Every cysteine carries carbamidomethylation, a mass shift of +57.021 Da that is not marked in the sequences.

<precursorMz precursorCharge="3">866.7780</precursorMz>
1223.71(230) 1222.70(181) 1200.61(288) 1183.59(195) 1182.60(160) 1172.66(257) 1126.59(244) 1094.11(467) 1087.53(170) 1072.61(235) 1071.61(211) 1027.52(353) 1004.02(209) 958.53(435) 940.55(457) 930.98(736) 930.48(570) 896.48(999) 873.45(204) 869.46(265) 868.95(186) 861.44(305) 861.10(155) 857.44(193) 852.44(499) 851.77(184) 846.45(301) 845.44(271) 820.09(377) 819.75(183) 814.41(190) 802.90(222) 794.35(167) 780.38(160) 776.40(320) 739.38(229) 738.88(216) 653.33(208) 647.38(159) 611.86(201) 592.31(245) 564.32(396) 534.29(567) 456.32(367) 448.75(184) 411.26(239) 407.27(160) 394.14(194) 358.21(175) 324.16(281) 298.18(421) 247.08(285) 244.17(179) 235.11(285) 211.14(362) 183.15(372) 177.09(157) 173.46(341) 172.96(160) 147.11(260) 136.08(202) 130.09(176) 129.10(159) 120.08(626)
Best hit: VLNDKFGVVEGLMTTVHSTTATQK with a sodium ion in place of a proton (+21.982 Da) (unlocalised) - uncertain, 40%
Measured neutral mass: 2597.312 Da
Marked peaks: 930.98 [y18++ isotope], 120.08 [immonium F], 930.48 [y18++], 852.44 [y16++], 564.32 [a5], 861.44 [precursor-NH3+++ isotope], 147.11 [y1], 592.31 [b5], 739.38 [b6], 802.90 [y15++], 1004.02 [y19++], 653.33 [y12++], 873.45 [y8], 130.09 [y1-NH3], 358.21 [y3-H2O], 129.10 [y1-H2O], 861.10 [precursor-NH3+++]

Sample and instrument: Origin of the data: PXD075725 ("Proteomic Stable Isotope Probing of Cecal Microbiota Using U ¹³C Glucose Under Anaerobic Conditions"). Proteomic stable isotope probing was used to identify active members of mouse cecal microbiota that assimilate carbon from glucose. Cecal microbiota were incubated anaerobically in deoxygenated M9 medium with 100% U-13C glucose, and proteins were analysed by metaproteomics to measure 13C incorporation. Conditions of this sample: organism: mouse cecal microbiota; treatment: 100% U-13C glucose labelling; medium: deoxygenated M9 medium with 0.3 g/L sodium thioglycolate; setting: anaerobic incubation. Peptides were produced with trypsin as the protease. Acquisition: HCD on Orbitrap Fusion Lumos.